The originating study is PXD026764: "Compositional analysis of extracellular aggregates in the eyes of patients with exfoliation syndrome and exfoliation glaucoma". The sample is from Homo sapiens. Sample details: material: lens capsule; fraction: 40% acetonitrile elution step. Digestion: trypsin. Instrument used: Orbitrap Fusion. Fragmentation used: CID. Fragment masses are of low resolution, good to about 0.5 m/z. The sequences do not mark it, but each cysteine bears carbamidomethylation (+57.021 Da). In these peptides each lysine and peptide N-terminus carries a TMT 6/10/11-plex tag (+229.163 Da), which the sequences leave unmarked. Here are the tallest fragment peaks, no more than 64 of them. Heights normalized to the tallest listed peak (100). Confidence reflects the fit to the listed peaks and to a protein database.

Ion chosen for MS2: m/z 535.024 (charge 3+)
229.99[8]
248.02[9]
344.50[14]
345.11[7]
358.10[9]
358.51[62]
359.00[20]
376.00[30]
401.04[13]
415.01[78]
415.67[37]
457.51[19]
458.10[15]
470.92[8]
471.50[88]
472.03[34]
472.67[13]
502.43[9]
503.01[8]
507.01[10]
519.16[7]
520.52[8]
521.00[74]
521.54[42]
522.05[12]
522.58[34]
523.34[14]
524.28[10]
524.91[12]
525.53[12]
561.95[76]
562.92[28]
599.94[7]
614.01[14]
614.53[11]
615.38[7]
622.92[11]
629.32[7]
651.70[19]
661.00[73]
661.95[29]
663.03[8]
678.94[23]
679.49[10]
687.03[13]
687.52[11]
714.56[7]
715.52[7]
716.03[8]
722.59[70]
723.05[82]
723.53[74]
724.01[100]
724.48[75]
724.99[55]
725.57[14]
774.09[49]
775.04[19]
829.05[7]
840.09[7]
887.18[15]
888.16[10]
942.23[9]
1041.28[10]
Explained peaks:
mz,ion
376.00,y(1) +K
561.95,y(2) +W
661.00,y(3) +V
774.09,y(4) +I
887.18,y(5) +I
716.03,b(2) +KE
358.51,b(2)(2+)
415.01,b(3)(2+) +I
942.23,b(4) +I
471.50,b(4)(2+)
1041.28,b(5) +V
521.00,b(5)(2+)
614.01,b(6)(2+) +W
562.92,y(2)+i
661.95,y(3)+i
775.04,y(4)+i
888.16,y(5)+i
Call: KEIIVWK (fairly confident)
Modifications: only the fixed ones
Elemental formula: C69[13C]12H134N13[15N]3O16
Share of listed intensity explained: 40%
Organism: Homo sapiens
Neutral mass: 1602.050 Da